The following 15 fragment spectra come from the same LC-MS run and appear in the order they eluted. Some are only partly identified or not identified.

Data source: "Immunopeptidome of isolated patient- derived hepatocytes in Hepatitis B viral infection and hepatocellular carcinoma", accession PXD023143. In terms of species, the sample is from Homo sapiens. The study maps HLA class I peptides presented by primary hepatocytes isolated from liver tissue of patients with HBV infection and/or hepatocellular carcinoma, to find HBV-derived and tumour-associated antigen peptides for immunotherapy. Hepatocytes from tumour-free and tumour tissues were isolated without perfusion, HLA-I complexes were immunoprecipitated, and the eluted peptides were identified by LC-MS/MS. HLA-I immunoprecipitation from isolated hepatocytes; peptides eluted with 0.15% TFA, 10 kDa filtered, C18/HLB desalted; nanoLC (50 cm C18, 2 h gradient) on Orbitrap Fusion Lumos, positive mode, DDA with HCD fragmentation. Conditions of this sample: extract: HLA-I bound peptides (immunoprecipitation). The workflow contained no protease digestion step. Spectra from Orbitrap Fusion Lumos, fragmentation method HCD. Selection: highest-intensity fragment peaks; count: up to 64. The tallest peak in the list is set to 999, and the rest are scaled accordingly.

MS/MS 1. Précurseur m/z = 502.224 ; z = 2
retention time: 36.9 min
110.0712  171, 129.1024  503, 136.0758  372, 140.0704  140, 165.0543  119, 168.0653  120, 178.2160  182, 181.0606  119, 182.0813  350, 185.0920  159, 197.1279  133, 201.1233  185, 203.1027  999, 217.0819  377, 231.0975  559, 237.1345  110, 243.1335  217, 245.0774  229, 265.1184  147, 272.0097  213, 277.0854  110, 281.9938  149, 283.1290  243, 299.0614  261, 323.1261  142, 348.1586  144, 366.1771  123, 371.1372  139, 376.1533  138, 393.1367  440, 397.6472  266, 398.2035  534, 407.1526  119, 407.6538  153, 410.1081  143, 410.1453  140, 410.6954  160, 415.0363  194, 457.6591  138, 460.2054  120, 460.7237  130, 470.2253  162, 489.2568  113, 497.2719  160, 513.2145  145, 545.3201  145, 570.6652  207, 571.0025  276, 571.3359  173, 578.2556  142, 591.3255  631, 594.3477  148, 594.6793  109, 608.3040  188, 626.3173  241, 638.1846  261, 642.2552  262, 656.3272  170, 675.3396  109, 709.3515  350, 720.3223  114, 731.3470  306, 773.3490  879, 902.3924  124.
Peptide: TEM[+15.9949]EVHEL
Match confidence: very likely, 95%
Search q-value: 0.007; From protein: Phosphatase and actin regulator 1 (PHACTR1, Q9C0D0)
Marked peaks: {"110.07": "Imm-H", "203.10": "a2", "231.10": "b2", "243.13": "y2-H2O", "366.18": "int EVH", "376.15": "int M[+15.9949]EV", "398.20": "y3", "470.23": "precursor-CH4SO^2", "497.27": "y4", "513.21": "int M[+15.9949]EVH", "608.30": "y5-H2O", "626.32": "y5", "709.35": "y6-CH4SO", "773.35": "y6", "902.39": "y7"}

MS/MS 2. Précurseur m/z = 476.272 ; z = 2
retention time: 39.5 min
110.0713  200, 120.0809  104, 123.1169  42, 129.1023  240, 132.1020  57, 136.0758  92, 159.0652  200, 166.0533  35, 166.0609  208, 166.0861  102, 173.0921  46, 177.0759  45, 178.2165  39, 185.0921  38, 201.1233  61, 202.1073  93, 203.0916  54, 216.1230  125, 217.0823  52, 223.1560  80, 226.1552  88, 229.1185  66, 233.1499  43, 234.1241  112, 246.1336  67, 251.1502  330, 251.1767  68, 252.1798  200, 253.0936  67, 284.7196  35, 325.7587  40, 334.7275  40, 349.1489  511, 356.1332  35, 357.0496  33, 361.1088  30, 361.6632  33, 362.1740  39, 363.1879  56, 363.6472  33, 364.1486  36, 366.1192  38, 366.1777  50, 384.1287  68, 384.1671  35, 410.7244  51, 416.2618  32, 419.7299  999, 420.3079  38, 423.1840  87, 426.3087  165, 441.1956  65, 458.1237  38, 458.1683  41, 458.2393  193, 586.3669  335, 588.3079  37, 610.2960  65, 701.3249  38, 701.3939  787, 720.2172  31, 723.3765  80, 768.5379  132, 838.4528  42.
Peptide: IHDGLARGI
Match confidence: very likely, 90%
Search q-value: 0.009; From protein: Small ribosomal subunit protein eS12 (RPS12, P25398)
Marked peaks: {"110.07": "Imm-H", "132.10": "y1", "223.16": "a2", "251.15": "b2", "253.09": "int HD", "366.18": "b3", "410.72": "b8^2", "416.26": "y4", "419.73": "y8^2", "586.37": "y6", "701.39": "y7", "838.45": "y8"}

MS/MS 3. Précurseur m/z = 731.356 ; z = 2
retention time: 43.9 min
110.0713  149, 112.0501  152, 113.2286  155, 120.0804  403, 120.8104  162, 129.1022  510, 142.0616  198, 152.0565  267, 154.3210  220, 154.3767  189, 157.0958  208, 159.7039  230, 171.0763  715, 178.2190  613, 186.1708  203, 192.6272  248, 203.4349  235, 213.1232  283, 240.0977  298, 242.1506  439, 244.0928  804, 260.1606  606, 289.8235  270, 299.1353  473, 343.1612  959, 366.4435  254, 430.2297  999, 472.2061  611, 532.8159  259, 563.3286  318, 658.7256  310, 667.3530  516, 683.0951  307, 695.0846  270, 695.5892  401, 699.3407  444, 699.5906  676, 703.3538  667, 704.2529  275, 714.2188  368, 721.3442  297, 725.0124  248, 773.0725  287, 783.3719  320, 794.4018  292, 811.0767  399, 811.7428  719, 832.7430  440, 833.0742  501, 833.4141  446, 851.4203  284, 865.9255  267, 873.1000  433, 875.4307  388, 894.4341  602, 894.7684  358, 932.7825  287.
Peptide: unassigned

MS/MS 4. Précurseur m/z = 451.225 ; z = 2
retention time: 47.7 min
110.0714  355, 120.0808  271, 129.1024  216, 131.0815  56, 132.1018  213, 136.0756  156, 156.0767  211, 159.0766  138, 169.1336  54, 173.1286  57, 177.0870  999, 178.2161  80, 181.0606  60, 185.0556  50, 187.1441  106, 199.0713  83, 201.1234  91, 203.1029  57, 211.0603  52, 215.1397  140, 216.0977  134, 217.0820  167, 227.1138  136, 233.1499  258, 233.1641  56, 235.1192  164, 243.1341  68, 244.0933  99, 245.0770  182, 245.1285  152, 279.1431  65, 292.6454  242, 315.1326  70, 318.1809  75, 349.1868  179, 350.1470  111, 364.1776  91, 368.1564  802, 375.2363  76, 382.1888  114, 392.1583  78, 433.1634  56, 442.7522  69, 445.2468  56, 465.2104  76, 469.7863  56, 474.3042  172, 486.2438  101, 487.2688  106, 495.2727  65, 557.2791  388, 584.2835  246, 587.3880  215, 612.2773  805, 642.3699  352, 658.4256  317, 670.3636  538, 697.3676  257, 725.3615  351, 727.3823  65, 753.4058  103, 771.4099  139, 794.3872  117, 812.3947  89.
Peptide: TEHPFISA
Match confidence: very likely, 90%
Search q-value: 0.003; From protein: E3 ubiquitin-protein ligase UBR3 (UBR3, Q6ZT12)
Marked peaks: {"110.07": "Imm-H", "120.08": "Imm-F", "159.08": "y2-H2O", "177.09": "y2", "203.10": "a2", "350.15": "b3-H2O", "368.16": "b3", "382.19": "int HPF", "445.25": "int PFIS", "465.21": "b4", "495.27": "int HPFI", "584.28": "a5", "612.28": "b5", "697.37": "a6", "725.36": "b6", "794.39": "b7-H2O", "812.39": "b7"}
Another precursor seems to contribute: DEALVRTV/2 at m/z 451.75, with b2 245.08, y3 375.24, y4 474.30, y5 587.39, y6 658.43

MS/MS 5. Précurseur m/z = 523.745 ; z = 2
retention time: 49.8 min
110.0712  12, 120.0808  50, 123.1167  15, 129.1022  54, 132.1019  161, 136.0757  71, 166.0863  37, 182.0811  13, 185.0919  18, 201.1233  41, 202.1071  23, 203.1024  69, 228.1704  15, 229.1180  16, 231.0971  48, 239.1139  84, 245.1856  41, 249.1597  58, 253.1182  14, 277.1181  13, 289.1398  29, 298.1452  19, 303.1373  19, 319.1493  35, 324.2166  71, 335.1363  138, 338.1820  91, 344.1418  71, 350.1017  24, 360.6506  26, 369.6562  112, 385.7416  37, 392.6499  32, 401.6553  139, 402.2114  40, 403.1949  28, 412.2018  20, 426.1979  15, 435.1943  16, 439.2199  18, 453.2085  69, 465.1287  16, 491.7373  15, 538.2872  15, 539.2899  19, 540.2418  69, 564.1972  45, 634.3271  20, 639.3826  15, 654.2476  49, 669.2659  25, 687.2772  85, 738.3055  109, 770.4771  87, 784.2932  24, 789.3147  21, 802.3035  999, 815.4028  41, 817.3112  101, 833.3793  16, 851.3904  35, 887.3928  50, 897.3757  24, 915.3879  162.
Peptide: THVDSM[+15.9949]DLI
Match confidence: very likely, 95%
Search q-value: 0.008; From protein: Interferon-induced protein 44 (IFI44, Q8TCB0)
Marked peaks: {"110.07": "Imm-H", "132.10": "y1", "201.12": "int DL-CO", "229.12": "int DL", "239.11": "b2", "245.19": "y2", "335.14": "b6-H2O^2", "338.18": "b3", "344.14": "b6^2", "350.10": "int DSM[+15.9949]", "392.65": "b7-H2O^2", "401.66": "b7^2", "435.19": "b4-H2O", "453.21": "b4", "465.13": "int DSM[+15.9949]D", "540.24": "b5", "669.27": "b6-H2O", "687.28": "b6", "738.31": "b7-CH4SO", "784.29": "b7-H2O", "802.30": "b7", "851.39": "b8-CH4SO", "887.39": "a8", "897.38": "b8-H2O", "915.39": "b8"}

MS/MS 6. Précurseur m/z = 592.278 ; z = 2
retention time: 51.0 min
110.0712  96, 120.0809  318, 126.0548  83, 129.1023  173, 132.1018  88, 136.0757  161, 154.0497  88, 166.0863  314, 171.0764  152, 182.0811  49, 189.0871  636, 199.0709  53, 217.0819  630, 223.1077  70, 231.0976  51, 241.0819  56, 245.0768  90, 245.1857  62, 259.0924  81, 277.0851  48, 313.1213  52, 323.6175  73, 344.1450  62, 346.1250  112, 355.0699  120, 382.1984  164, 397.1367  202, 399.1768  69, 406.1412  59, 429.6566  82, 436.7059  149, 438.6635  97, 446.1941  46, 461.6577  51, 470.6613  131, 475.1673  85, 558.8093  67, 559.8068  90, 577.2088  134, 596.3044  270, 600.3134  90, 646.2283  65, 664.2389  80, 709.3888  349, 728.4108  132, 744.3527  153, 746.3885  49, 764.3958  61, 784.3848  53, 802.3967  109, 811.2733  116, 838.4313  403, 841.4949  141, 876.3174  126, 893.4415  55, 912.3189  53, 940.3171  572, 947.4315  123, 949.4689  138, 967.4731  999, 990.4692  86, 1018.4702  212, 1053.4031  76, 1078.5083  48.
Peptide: none found

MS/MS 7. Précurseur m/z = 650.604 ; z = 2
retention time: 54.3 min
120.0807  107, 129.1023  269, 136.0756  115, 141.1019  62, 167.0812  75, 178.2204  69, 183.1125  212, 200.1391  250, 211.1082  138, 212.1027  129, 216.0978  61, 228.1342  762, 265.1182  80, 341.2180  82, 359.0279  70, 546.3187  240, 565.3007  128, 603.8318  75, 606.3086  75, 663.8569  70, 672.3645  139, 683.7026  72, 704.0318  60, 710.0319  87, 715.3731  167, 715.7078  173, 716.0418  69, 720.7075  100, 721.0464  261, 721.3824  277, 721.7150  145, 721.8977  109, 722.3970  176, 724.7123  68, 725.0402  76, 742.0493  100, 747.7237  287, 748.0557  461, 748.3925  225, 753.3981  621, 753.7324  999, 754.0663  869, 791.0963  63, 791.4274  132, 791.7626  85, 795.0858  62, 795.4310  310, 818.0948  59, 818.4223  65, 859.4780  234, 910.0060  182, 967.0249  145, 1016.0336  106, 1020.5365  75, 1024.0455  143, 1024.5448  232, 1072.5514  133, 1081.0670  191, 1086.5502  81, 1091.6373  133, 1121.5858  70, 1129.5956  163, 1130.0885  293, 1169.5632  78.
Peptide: no peptide assigned

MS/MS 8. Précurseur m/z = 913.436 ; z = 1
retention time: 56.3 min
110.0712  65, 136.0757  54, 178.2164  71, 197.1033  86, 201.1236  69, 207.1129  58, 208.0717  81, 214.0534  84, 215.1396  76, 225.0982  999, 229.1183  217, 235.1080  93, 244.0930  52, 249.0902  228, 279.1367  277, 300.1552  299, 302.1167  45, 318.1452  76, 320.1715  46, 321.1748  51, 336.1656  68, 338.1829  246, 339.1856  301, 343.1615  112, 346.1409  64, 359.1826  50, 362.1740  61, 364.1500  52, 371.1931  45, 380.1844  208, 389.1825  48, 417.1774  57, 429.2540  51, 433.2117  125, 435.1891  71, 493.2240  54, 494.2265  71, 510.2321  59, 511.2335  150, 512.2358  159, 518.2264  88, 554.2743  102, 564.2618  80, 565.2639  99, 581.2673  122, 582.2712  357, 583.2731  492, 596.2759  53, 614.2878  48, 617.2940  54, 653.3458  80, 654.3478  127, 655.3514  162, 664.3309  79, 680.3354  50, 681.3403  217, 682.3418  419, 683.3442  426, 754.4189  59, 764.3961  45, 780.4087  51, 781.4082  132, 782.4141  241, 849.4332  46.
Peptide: VEAYATM[+15.9949]L
Match confidence: very likely, 90%
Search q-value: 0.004; From protein: Phosphoglucomutase-1 (PGM1, P36871)
Marked peaks: {"136.08": "Imm-Y", "201.12": "a2", "215.14": "y2-CH4SO", "229.12": "b2", "279.14": "y2", "300.16": "b3", "362.17": "y3-H2O", "380.18": "y3", "433.21": "y4-H2O", "596.28": "y5-H2O", "614.29": "y5", "617.29": "b6-H2O", "849.43": "precursor-CH4SO"}

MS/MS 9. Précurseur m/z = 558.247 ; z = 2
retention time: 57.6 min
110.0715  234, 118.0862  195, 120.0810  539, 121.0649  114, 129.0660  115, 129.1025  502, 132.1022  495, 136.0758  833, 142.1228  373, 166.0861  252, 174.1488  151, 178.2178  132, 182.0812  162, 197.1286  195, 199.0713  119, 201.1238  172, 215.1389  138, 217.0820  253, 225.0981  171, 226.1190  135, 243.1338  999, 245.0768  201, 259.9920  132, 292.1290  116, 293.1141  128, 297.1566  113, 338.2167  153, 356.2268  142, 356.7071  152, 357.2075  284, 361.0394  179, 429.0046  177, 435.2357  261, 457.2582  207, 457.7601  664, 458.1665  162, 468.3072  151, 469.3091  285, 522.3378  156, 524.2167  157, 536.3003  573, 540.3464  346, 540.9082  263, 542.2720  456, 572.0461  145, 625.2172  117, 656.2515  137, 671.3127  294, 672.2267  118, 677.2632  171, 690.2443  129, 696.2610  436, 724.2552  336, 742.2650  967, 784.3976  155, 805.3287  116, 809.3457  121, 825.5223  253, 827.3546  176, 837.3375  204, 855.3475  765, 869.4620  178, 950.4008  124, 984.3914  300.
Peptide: none found

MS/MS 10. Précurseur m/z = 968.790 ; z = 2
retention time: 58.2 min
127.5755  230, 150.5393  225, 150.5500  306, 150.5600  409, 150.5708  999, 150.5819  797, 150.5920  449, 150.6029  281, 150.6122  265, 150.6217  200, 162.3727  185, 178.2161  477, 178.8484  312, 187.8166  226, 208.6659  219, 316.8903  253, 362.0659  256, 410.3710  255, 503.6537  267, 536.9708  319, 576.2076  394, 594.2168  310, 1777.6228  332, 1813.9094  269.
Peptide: unassigned

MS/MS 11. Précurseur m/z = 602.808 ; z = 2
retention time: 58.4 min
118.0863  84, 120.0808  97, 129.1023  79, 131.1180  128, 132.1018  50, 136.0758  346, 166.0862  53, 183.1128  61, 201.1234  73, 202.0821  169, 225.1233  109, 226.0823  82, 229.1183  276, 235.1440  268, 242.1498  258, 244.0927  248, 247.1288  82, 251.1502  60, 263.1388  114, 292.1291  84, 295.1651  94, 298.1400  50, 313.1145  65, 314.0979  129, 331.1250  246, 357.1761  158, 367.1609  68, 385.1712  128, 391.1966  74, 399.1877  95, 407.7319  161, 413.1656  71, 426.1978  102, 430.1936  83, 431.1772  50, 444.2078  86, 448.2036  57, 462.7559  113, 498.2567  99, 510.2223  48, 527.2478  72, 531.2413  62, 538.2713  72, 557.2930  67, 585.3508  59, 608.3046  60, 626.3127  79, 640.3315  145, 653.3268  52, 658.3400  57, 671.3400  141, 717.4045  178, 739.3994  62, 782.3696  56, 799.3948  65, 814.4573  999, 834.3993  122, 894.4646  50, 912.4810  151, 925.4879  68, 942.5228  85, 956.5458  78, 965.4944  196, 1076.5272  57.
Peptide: IQDSLTVSNEV
Match confidence: near certain, 99%
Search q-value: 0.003; From protein: F-actin-capping protein subunit alpha-2 (CAPZA2, P47755)
Marked peaks: {"118.09": "y1", "225.12": "b2-NH3", "229.12": "y2-H2O", "242.15": "b2", "247.13": "y2", "313.11": "int QDS-H2O", "331.13": "int QDS", "357.18": "b3", "426.20": "b4-H2O", "430.19": "y4-H2O", "431.18": "y4-NH3", "444.21": "b4", "448.20": "y4", "557.29": "b5", "640.33": "b6-H2O", "658.34": "b6", "739.40": "b7-H2O"}

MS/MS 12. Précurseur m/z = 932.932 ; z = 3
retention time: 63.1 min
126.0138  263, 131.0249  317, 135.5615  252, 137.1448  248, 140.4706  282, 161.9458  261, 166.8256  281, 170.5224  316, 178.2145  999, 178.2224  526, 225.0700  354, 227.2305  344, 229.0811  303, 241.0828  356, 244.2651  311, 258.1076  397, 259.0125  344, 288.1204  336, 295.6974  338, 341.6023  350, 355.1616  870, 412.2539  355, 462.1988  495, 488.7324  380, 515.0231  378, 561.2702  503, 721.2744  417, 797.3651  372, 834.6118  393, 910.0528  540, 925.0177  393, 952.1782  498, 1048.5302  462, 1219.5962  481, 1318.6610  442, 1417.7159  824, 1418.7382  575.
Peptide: no peptide assigned

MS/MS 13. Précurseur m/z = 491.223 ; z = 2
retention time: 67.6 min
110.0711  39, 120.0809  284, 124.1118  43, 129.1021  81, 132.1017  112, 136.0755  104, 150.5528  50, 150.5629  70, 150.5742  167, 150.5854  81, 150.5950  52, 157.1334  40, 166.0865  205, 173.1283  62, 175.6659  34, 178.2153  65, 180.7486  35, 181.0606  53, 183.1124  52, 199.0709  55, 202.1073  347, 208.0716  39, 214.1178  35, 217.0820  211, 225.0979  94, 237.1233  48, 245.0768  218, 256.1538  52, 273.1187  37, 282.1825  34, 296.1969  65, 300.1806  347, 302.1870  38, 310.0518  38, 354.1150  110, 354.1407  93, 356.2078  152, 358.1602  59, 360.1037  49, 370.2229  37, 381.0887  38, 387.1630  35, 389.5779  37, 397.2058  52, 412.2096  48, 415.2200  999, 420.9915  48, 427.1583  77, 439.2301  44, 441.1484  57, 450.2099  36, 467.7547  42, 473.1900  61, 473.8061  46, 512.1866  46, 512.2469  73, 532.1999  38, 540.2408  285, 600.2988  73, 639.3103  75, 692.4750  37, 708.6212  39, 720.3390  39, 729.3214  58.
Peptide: unknown

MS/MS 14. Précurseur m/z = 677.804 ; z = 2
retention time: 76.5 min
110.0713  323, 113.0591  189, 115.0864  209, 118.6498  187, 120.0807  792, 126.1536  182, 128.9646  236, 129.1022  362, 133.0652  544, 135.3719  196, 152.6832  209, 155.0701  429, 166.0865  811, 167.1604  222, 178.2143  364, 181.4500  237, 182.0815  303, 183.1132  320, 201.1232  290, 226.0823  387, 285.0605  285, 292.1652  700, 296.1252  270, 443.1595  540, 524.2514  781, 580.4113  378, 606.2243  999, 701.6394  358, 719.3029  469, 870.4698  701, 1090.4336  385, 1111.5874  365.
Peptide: no confident match

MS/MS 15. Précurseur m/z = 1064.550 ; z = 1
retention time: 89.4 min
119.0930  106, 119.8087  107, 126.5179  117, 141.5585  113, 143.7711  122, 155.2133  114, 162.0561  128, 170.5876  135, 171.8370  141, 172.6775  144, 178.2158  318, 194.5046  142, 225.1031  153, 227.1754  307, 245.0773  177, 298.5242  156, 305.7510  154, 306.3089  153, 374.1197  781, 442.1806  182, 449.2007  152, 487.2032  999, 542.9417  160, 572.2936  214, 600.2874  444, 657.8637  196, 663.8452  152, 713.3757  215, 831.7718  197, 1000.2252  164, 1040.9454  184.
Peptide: DEELLLVAY
Match confidence: very likely, 95%
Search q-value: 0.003; From protein: E3 ubiquitin-protein ligase UBR1 (UBR1, Q8IWV7)
Marked peaks: {"245.08": "b2", "374.12": "b3", "487.20": "b4", "572.29": "a5", "600.29": "b5", "713.38": "b6"}